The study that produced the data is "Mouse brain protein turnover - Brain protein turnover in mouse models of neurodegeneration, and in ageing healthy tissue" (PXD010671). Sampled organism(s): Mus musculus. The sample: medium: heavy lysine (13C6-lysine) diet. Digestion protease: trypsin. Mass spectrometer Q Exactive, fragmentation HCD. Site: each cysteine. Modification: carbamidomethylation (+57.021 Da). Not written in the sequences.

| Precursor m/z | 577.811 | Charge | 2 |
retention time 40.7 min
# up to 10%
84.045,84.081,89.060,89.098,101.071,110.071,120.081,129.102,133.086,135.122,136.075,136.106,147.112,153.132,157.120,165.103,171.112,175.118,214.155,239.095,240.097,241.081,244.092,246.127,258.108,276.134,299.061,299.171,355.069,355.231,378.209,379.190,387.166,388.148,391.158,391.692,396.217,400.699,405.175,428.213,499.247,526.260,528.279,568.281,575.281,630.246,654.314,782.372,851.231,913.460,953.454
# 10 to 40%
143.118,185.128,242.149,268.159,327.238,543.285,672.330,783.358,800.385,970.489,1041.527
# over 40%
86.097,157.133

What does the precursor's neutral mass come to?
A neutral mass of 1153.607 Da follows from (m/z − 1.00728) × 2.

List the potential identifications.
{"LAGIQEFQDK(+6)": "very strong, 99%"}

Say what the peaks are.
84.05 imm(E-H2O), 86.10 imm(L/I), 101.07 imm(Q), 120.08 imm(F), 135.12 y1-H2O, 136.11 y1-NH3, 143.12 internal-GI-CO, 153.13 y1, 157.13 a2, 171.11 internal-GI, 185.13 b2, 214.16 a3, 240.10 internal-QE-H2O, 242.15 b3, 244.09 internal-QD, 258.11 internal-QE, 268.16 y2, 276.13 internal-FQ, 299.17 internal-GIQ, 327.24 a4, 355.23 b4, 378.21 y3-H2O, 379.19 y3-NH3, 387.17 internal-QEF-H2O, 391.16 internal-FQD, 391.69 y6-H2O 2+, 396.22 y3, 400.70 y6 2+, 405.18 internal-QEF, 428.21 internal-GIQE, 526.26 y4-NH3, 543.29 y4, 654.31 y5-H2O, 672.33 y5, 782.37 y6-H2O, 783.36 y6-NH3, 800.39 y6, 970.49 y8, 1041.53 y9